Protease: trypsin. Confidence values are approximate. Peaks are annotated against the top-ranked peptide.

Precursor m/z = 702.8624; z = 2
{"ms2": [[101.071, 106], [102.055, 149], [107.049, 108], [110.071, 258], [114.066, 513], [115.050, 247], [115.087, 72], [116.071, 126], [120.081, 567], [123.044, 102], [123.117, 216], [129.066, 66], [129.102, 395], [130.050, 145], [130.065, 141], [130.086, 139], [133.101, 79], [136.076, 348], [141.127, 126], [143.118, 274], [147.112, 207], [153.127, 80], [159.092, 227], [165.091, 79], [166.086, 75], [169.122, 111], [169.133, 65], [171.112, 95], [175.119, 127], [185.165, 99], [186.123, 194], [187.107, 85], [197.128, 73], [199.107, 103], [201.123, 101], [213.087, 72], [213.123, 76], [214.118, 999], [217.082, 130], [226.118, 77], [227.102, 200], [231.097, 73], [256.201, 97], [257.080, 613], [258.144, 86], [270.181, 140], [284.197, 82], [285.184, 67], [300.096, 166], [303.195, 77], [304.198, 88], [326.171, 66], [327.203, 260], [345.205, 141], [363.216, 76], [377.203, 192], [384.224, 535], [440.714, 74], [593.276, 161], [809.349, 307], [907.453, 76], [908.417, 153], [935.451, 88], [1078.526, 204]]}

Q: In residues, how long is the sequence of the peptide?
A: It contains 13 residues.

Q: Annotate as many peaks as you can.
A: b2 (214.12); b4 (384.22); y1-H2O (129.10); y7 (809.35); b3 (327.20); b1 (115.05); y1 (147.11); y10 (1078.53); a2 (186.12); y3 (377.20); y5 (593.28); y8 (908.42); immonium E (102.06); int(VLG) (270.18); y1-NH3 (130.09); y2-H2O (258.14); int(LGL) (284.20)

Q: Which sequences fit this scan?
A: {"(carb)-AVLGLVSESETEK": "90%"}